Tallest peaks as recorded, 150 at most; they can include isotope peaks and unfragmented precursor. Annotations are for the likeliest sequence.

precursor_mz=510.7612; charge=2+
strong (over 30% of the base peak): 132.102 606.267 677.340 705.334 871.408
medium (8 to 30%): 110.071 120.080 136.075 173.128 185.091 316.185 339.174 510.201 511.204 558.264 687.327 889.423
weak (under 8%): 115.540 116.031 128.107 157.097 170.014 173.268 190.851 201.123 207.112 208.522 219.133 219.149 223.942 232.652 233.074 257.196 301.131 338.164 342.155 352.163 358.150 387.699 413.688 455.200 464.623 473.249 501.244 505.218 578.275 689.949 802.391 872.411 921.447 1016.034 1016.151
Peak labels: 110.071 immonium H; 120.080 immonium F; 132.102 y1; 136.075 immonium Y; 157.097 int(PS-CO); 173.128 a2; 185.091 int(PS); 201.123 b2; 219.133 y2; 301.131 int(YH); 316.185 y3; 342.155 int(HGF); 358.150 int(YHG); 473.249 a4; 501.244 b4; 505.218 int(YHGF); 558.264 b5; 677.340 a6; 687.327 b6-H2O; 705.334 b6; 802.391 b7; 871.408 b8-H2O; 872.411 b8-H2O M+1; 889.423 b8; 921.447 y8
Proposed sequence: VTYHGFPSL
Confidence: confident
Monoisotopic mass: 1019.5076 Da; Error: +0.2 ppm; Explained intensity: 73%; Bonds covered: 7 of 8; From protein: N-glycosylase/DNA lyase (OGG1, O15527); Residues: 176-184; Observed mass: 1019.508 Da; Stretches of unproven order: Y3-H4

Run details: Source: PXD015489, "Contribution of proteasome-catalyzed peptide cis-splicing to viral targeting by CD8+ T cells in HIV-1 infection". Material from Homo sapiens was analysed. Enzyme: none (no digestion step). Acquisition instrument: Orbitrap Fusion Lumos.